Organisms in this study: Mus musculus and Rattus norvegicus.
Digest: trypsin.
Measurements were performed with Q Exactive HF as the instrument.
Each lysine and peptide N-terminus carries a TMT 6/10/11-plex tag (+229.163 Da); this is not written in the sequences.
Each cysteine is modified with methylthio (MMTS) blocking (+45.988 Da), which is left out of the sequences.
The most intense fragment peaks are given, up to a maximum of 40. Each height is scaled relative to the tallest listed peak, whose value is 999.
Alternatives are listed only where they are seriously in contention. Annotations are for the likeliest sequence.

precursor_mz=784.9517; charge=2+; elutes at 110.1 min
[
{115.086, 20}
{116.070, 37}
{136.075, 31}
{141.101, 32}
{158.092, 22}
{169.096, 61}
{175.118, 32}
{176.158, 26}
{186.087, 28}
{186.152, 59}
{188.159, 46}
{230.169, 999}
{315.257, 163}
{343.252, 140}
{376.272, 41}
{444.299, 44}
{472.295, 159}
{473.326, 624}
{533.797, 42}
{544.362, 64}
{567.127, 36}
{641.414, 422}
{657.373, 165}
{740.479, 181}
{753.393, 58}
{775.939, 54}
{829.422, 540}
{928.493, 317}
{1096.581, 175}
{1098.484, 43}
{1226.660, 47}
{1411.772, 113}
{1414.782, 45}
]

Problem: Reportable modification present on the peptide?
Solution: No.

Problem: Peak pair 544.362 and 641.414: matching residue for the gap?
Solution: The residue matching the gap of 97.052 is proline (P), residue mass 97.053.

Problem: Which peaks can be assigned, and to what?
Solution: 376.27 is y1, 473.33 is y2, 544.36 is y3, 641.41 is y4, 740.48 is y5, 1226.66 is y10, 343.25 is b1, 472.30 is b2, 657.37 is b4, 829.42 is b6, 928.49 is b7, 1096.58 is b9, 315.26 is a1, 444.30 is a2, 775.94 is parent-H2O²⁺, 141.10 is internal-PA-CO, 158.09 is internal-GQ-CO, 169.10 is internal-PA, 186.09 is internal-GQ, 230.17 is intact tag

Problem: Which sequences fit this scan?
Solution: {"LEGQGDVPAPK": 0.99}